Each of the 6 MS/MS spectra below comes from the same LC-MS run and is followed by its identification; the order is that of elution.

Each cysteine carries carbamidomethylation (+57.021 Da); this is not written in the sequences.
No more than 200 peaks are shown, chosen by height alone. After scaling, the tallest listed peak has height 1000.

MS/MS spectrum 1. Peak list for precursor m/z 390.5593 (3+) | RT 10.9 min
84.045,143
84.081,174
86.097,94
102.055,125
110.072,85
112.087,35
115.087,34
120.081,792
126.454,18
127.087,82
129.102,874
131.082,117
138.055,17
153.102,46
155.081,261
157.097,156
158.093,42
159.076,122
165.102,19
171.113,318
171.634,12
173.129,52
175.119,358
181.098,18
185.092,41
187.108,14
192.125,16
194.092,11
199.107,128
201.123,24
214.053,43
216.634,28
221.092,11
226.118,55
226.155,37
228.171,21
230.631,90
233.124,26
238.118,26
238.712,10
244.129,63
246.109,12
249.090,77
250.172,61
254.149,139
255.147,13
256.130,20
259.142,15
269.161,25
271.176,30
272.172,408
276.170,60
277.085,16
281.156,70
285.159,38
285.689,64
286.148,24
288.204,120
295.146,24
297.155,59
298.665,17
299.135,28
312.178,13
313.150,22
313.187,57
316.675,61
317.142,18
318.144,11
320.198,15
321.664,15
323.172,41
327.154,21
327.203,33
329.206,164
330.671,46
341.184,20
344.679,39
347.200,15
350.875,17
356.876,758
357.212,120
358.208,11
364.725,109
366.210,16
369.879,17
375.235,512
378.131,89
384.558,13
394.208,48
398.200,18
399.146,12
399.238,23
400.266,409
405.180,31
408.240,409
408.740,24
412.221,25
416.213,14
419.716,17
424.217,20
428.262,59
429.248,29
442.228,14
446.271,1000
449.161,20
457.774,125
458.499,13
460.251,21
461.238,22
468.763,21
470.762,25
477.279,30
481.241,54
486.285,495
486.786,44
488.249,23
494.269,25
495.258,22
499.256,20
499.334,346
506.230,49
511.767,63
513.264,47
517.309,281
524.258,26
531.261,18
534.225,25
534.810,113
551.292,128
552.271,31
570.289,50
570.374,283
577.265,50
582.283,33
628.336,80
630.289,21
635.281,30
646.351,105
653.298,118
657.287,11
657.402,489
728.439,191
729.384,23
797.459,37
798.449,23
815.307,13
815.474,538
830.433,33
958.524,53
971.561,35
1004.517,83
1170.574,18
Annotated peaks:
- 84.08: immonium K-NH3
- 112.09: immonium R-NH3
- 158.09: y1-NH3
- 171.11: a2
- 175.12: y1
- 181.10: b2-H2O
- 192.13: y3-NH3^2
- 199.11: b2
- 226.12: internal GVS-H2O
- 238.12: b3-H2O
- 244.13: internal GVS
- 246.11: internal SAS
- 250.17: y4^2
- 254.15: internal PGV
- 255.15: y2-NH3
- 256.13: b3
- 272.17: y2
- 285.69: y5^2
- 320.20: y6-H2O^2
- 329.21: y6^2
- 341.18: internal PGVS
- 356.88: y11^3
- 357.21: y11^3 13C
- 364.73: y7^2
- 384.56: prec-H2O^3
- 399.24: y8-H2O^2
- 400.27: y3
- 408.24: y8^2
- 408.74: y8^2 13C
- 412.22: internal PGVSA
- 424.22: b5-H2O
- 442.23: b5
- 457.77: y9^2
- 477.28: y10-H2O^2
- 486.29: y10^2
- 486.79: y10^2 13C
- 495.26: b6-H2O
- 499.33: y4
- 513.26: b6
- 534.81: y11^2
- 570.37: y5
- 582.28: b7-H2O
- 657.40: y6
- 728.44: y7
- 797.46: y8-H2O
- 798.45: y8-NH3
- 815.47: y8
- 971.56: y10
Candidate sequences:
1. TPGVSASAVKPR	99%
Elemental formula: C50H88N16O16 | Mass error: -0.3 ppm | Stretches of unproven order: none
Probable second peptide in the scan: FKTM[Oxidation]EAASLR, charge 3, m/z 390.54; its peaks: b2 276.17, y2 288.20, y3 375.24, y4 446.27, y5 517.31, y6 646.35, b5 653.30

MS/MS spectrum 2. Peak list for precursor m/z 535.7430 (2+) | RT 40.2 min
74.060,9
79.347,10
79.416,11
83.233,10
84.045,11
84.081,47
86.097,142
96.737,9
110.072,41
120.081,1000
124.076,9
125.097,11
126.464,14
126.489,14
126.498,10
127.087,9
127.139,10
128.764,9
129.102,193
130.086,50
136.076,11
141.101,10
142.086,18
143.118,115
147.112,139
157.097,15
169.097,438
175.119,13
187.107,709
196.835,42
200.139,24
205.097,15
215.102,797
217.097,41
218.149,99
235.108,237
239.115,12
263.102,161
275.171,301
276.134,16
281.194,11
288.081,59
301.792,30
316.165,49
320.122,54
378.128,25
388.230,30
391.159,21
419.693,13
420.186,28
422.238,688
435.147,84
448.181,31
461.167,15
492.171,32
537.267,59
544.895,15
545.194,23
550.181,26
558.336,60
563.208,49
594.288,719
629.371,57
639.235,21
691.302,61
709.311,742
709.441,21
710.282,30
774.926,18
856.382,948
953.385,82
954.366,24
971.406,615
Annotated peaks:
- 84.08: immonium K-NH3
- 120.08: immonium F
- 129.10: y1-H2O
- 130.09: y1-NH3
- 147.11: y1
- 187.11: a2
- 200.14: y2-H2O
- 205.10: internal FG
- 215.10: b2
- 218.15: y2
- 235.11: internal DF-CO
- 263.10: internal DF
- 275.17: y3
- 276.13: internal FGA
- 288.08: internal DGD
- 320.12: internal FDG
- 378.13: internal DFD
- 391.16: internal DFGA
- 419.69: y8-H2O^2
- 420.19: y8-NH3^2
- 422.24: y4
- 435.15: internal DFDG
- 594.29: y6
- 691.30: y7-H2O
- 709.31: y7
- 856.38: y8
- 971.41: y9
Candidate sequences:
1. VDFDGDFGAK	99%
Elemental formula: C48H67N11O17 | Mass error: -0.2 ppm | Stretches of unproven order: G5-D6

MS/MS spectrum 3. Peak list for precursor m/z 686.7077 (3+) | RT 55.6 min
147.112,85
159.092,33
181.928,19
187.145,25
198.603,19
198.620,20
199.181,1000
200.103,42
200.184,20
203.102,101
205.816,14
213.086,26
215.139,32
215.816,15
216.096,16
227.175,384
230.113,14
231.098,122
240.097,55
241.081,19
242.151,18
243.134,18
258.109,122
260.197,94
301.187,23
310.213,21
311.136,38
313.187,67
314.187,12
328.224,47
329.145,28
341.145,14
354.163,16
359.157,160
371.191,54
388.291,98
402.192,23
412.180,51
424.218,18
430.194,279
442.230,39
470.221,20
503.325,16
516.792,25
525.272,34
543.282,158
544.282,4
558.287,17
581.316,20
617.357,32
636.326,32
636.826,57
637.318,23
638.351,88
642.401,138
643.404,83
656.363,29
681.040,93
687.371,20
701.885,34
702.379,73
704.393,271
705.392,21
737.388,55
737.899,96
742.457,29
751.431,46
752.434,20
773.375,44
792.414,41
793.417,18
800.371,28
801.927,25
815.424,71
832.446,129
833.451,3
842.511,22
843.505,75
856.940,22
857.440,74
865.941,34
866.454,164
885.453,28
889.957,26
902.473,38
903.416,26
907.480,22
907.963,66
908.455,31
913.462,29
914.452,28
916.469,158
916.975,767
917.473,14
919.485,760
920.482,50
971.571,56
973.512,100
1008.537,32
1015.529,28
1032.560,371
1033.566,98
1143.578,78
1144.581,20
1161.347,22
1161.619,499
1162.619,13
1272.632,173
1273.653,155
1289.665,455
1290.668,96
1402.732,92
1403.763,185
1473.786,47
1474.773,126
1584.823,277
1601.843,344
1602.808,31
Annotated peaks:
- 147.11: y1
- 187.15: internal LT-CO
- 199.18: a2
- 200.10: internal QA
- 200.18: a2 13C
- 203.10: internal TE-CO
- 213.09: internal TE-H2O
- 215.14: internal LT
- 216.10: internal SQ
- 227.18: b2
- 230.11: internal EQ-CO
- 231.10: internal TE
- 240.10: internal EQ-H2O
- 242.15: internal IQ
- 243.13: internal EL
- 258.11: internal EQ
- 260.20: y2
- 310.21: b3-H2O
- 311.14: internal EQA-H2O
- 313.19: internal QAI
- 314.19: internal QAI 13C
- 328.22: b3
- 329.15: internal EQA
- 341.15: internal TEQ-H2O
- 359.16: internal TEQ
- 371.19: internal IQE
- 388.29: y3
- 430.19: internal TEQA
- 442.23: internal EQAI
- 503.33: y4
- 516.79: y9^2
- 581.32: y10^2
- 617.36: y5
- 636.33: y11-H2O^2
- 636.83: y11-NH3^2
- 638.35: b6-H2O
- 656.36: b6
- 681.04: prec-NH3^3
- 701.89: y12^2
- 704.39: y6
- 705.39: y6 13C
- 737.39: y13^2
- 751.43: b7-H2O
- 752.43: b7-H2O 13C
- 792.41: y14-H2O^2
- 815.42: y7-NH3
- 832.45: y7
- 833.45: y7 13C
- 856.94: y15-H2O^2
- 857.44: y15-NH3^2
- 865.94: y15^2
- 902.47: y8-NH3
- 907.48: y16-H2O^2
- 907.96: y16-NH3^2
- 916.47: y16^2
- 919.49: y8
- 920.48: y8 13C
- 1008.54: b9-H2O
- 1015.53: y9-NH3
- 1032.56: y9
- 1033.57: y9 13C
- 1143.58: y10-H2O
- 1144.58: y10-H2O 13C
- 1161.62: y10
- 1162.62: y10 13C
- 1272.63: y11-NH3
- 1289.67: y11
- 1290.67: y11 13C
- 1402.73: y12
- 1473.79: y13
- 1584.82: y14-NH3
- 1601.84: y14
Candidate sequences:
1. LLTEQAIQELSQSNDKLK	99%
Elemental formula: C88H152N24O32 | Mass error: +0.4 ppm | Stretches of unproven order: none

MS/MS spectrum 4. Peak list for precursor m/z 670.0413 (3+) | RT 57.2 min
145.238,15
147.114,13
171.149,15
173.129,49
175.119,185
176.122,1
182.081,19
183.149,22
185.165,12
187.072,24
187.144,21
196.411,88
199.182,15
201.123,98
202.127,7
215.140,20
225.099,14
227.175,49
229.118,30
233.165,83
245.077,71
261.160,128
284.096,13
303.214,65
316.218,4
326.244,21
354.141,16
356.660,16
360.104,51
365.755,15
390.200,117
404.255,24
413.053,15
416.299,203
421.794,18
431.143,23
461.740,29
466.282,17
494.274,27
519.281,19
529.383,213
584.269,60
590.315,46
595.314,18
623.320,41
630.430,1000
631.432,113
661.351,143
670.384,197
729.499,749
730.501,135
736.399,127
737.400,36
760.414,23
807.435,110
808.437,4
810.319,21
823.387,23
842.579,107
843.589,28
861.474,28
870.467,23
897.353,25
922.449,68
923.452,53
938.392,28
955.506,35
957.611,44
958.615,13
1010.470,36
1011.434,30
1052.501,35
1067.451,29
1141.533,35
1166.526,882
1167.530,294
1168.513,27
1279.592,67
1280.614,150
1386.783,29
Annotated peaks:
- 173.13: internal LS-CO
- 175.12: y1
- 176.12: y1 13C
- 187.07: internal AD
- 187.14: internal TI-CO
- 199.18: internal II-CO
- 201.12: internal LS
- 202.13: internal LS 13C
- 215.14: internal TI
- 225.10: internal SH
- 227.18: internal II
- 229.12: internal DI
- 245.08: internal DE
- 303.21: y2
- 354.14: internal SHE
- 360.10: internal DED
- 416.30: y3
- 421.79: y7^2
- 431.14: internal ADED
- 461.74: b9^2
- 494.27: b5
- 529.38: y4
- 623.32: b6
- 630.43: y5
- 631.43: y5 13C
- 729.50: y6
- 730.50: y6 13C
- 736.40: b7
- 737.40: b7 13C
- 807.44: b8
- 808.44: b8 13C
- 842.58: y7
- 843.59: y7 13C
- 957.61: y8
- 958.62: y8 13C
- 1166.53: b11
- 1167.53: b11 13C
Candidate sequences:
1. VGLSHELADEDIVTIIKR	99%
Elemental formula: C88H150N24O29 | Mass error: +1.0 ppm | Stretches of unproven order: V1-H5

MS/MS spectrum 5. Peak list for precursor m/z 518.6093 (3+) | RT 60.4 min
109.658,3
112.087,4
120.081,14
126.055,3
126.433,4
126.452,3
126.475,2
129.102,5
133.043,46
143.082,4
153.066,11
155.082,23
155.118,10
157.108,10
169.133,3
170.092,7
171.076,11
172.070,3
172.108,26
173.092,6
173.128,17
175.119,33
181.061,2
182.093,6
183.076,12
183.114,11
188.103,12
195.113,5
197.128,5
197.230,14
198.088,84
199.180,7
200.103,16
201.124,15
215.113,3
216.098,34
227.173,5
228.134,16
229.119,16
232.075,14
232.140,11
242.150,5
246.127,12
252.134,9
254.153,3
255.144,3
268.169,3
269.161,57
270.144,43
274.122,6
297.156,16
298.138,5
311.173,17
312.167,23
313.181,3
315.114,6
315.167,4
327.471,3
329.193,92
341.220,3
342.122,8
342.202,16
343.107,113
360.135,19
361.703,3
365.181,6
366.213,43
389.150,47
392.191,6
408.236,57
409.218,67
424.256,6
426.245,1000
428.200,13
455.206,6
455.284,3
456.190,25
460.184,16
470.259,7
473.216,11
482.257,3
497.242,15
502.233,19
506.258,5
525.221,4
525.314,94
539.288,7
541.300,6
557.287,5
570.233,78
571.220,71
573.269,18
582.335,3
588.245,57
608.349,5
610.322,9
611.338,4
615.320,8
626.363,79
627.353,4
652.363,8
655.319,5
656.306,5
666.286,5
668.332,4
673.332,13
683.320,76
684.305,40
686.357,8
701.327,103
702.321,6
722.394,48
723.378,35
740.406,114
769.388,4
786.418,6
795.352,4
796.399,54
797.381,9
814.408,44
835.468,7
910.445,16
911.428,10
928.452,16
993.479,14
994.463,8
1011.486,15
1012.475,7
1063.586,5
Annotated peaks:
- 112.09: immonium R-NH3
- 133.04: immonium C(cam)
- 155.08: internal PG
- 157.11: y1-H2O
- 169.13: internal VP-CO
- 172.11: a2
- 173.13: internal TV-CO
- 175.12: y1
- 182.09: b2-H2O
- 183.08: b2-NH3
- 183.11: internal TV-H2O
- 188.10: internal NT-CO
- 195.11: internal PP
- 197.13: internal VP
- 198.09: internal NT-H2O
- 199.18: internal LL-CO
- 200.10: b2
- 201.12: internal TV
- 215.11: y2-NH3
- 216.10: internal NT
- 227.17: internal LL
- 228.13: internal LN
- 229.12: internal LD
- 232.08: internal AC
- 232.14: y2
- 246.13: internal CL-CO
- 252.13: internal PPG
- 274.12: internal CL
- 297.16: internal NTV-H2O
- 312.17: y3-NH3
- 315.17: internal NTV
- 329.19: y3
- 341.22: internal LLN
- 342.12: b3-H2O
- 342.20: internal LDL
- 343.11: b3-NH3
- 360.14: b3
- 361.70: y7-H2O^2
- 389.15: internal CLD
- 408.24: y4-H2O
- 409.22: y4-NH3
- 426.25: y4
- 455.21: b4-H2O
- 455.28: internal LDLL
- 456.19: b4-NH3
- 460.18: internal ACLD
- 473.22: b4
- 502.23: internal CLDL
- 525.31: y5
- 541.30: y10^2
- 570.23: b5-H2O
- 571.22: b5-NH3
- 588.25: b5
- 608.35: y6-H2O
- 626.36: y6
- 673.33: a6
- 683.32: b6-H2O
- 684.31: b6-NH3
- 701.33: b6
- 722.39: y7-H2O
- 723.38: y7-NH3
- 740.41: y7
- 786.42: a7
- 796.40: b7-H2O
- 797.38: b7-NH3
- 814.41: b7
- 835.47: y8-H2O
- 910.45: b8-H2O
- 911.43: b8-NH3
- 928.45: b8
- 1011.49: b9-H2O
- 1012.48: b9-NH3
- 1063.59: y10-H2O
Candidate sequences:
1. QACLDLLNTVPPGR	99%
Elemental formula: C66H112N20O21S | Mass error: +1.9 ppm | Stretches of unproven order: Q1-A2

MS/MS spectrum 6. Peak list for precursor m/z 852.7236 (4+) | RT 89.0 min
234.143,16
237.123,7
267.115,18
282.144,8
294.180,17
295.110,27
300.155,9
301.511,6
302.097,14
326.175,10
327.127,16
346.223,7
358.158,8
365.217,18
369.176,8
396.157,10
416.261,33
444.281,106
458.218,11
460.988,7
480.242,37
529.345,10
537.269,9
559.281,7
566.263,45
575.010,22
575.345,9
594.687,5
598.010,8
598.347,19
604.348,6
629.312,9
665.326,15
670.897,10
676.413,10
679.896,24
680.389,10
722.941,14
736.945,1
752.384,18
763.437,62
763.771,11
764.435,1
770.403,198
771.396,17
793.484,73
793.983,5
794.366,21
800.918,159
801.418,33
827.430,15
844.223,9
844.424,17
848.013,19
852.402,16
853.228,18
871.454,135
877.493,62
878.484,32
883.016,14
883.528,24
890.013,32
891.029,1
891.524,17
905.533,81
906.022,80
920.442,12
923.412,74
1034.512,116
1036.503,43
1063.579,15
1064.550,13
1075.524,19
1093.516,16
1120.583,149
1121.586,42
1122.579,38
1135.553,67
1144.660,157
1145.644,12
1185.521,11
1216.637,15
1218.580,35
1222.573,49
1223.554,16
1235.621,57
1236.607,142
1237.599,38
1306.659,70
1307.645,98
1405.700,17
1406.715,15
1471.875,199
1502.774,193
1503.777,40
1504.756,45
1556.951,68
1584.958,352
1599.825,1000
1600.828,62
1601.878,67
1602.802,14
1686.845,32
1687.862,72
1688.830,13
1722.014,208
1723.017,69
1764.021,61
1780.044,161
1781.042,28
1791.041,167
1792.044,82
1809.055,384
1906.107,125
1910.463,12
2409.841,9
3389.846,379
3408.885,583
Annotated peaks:
- 282.14: internal SPP
- 294.18: internal PPV
- 346.22: b6^2
- 365.22: internal PPVA
- 416.26: y4
- 480.24: internal PPVAD
- 529.35: y5
- 537.27: internal PPVADG
- 670.90: b12-H2O^2
- 676.41: y6
- 679.90: b12^2
- 763.44: y7
- 764.44: y7 13C
- 877.49: y8
- 1063.58: y9
- 1120.58: y10
- 1121.59: y10 13C
- 1144.66: b10
- 1218.58: y11-NH3
- 1235.62: y11
- 1306.66: y12
- 1405.70: y13
- 1406.72: y13 13C
- 1471.88: b13
- 1502.77: y14
- 1503.78: y14 13C
- 1584.96: b14
- 1599.83: y15
- 1600.83: y15 13C
- 1686.85: y16
- 1722.01: b15
- 1723.02: b15 13C
- 1781.04: a16
- 1791.04: b16-H2O
- 1792.04: b16-H2O 13C
- 1809.06: b16
- 1906.11: b17
Candidate sequences:
1. RAPRPLQPLDLTLLHSPPVADGWNSFLGAIR	99%
Elemental formula: C156H247N45O41 | Mass error: +0.8 ppm | Stretches of unproven order: R1-L6, Q7-D10, L11-T12, G28-R31

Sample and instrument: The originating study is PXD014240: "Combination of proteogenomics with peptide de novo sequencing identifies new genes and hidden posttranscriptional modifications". Taxonomy: Sordaria macrospora. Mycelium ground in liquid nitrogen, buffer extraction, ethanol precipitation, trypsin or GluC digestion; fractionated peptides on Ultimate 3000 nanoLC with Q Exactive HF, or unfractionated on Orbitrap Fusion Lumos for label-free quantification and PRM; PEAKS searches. Sample conditions: strain: R19027 (wild type); genotype: wild type; genome: PRJNA391581; material: mycelium; time: 7 days; medium: BMM liquid medium; method: trypsin digestion, pH 8. Enzyme: trypsin.